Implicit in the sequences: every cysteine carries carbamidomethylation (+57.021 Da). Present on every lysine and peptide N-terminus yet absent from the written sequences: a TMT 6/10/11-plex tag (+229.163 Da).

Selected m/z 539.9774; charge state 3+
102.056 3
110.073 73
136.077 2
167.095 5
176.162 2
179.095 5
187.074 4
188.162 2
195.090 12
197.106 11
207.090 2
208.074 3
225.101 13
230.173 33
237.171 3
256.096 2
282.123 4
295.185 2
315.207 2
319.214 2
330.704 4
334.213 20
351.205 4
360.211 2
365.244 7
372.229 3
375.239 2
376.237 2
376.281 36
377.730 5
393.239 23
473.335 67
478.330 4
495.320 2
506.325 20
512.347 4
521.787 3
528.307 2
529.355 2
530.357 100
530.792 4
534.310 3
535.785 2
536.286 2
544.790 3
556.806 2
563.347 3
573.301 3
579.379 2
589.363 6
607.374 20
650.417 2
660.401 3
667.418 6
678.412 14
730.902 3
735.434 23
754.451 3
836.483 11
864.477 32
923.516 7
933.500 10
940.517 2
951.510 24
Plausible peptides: {"YLTAGESHGPK": "99%"}
Modifications: only the fixed ones
Precursor error: +10.8 ppm
Share of listed intensity explained: 91%
From protein: Chorismate synthase (aroC, B8FQ92)
Position in protein: 3-13
Species: Desulfitobacterium hafniense
Order not shown by the fragments: none
Fragment assignments: 102.06 is E immonium, 110.07 is H immonium, 136.08 is Y immonium, 167.10 is int HG-CO, 187.07 is int GE, 195.09 is int HG, 197.11 is int SH-CO, 207.09 is int SH-H2O, 225.10 is int SH, 230.17 is whole tag, 237.17 is y(2)++, 282.12 is int SHG, 334.21 is y(4)++, 365.24 is a(1), 376.28 is y(1), 377.73 is y(5)++, 393.24 is b(1), 473.34 is y(2), 478.33 is a(2), 506.33 is b(2), 512.35 is y(3)-H2O, 530.36 is y(3), 535.79 is b(8)-H2O++, 536.29 is b(8)-H2O++ iso1, 544.79 is b(8)++, 556.81 is y(9)++, 573.30 is b(9)++, 579.38 is a(3), 589.36 is b(3)-H2O, 607.37 is b(3), 650.42 is a(4), 660.40 is b(4)-H2O, 667.42 is y(4), 678.41 is b(4), 735.43 is b(5), 754.45 is y(5), 836.48 is a(6), 864.48 is b(6), 923.52 is a(7), 933.50 is b(7)-H2O, 940.52 is y(7), 951.51 is b(7)

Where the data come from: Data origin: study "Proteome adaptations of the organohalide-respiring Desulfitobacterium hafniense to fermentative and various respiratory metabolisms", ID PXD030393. Source species: Desulfitobacterium hafniense DCB-2. Recorded for this sample: strain: DCB-2; material: cells; extract: OFF-Gel peptide fraction; fraction: 09. Digestion was done with trypsin. The peptide ions were fragmented by HCD; the mass spectrometer was Orbitrap Fusion Lumos.